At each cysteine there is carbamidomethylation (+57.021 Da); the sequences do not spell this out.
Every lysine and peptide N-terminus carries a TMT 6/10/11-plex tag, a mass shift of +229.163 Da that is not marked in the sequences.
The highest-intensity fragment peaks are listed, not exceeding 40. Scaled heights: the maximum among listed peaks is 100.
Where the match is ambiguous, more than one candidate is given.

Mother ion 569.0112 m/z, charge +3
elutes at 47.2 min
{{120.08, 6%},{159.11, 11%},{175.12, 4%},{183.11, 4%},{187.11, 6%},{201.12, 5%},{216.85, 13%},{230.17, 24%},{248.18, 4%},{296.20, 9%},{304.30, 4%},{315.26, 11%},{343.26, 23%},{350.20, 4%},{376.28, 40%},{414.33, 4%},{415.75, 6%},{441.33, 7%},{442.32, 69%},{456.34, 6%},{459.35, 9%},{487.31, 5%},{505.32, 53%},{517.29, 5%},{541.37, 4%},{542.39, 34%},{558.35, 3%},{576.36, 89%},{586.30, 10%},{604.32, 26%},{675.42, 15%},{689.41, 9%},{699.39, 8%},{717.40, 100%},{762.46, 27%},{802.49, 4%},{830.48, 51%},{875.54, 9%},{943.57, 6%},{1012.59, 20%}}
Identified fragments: y1 +K at 376.28, y2 +E at 505.32, y3 +A at 576.36, y4 +V at 675.42, y5 +S at 762.46, y6 +L at 875.54, b3 +ASE at 517.29, b4 +S at 604.32, b5 +L at 717.40, b6 +I at 830.48, b7 +L at 943.57, y2-H2O at 487.31, y3-H2O at 558.35, b4-H2O at 586.30, b5-H2O at 699.39, b8-H2O at 1012.59, a5 at 689.41, a6 at 802.49, SV-CO internal at 159.11, SL-H2O internal at 183.11, SV internal at 187.11, SL internal at 201.12, cleaved tag at 230.17
Plausible peptides:
1. ASESLILSVAEK (secure)
Modified residues: only the fixed ones | Calculated mass: 1704.0075 Da | Mass error: +2.5 ppm | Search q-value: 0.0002 | Protein match: MIA SH3 domain ER export factor 3 (Mia3, A0ABK0LMS4) | Protein positions: 969-980 | Protein's organism: Rattus norvegicus | Precursor neutral mass: 1704.012 Da | Stretches of unproven order: A1-E3

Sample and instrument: The sample was sourced from Rattus norvegicus. Cleavage enzyme: trypsin. MS/MS on Q Exactive HF, fragmentation by HCD.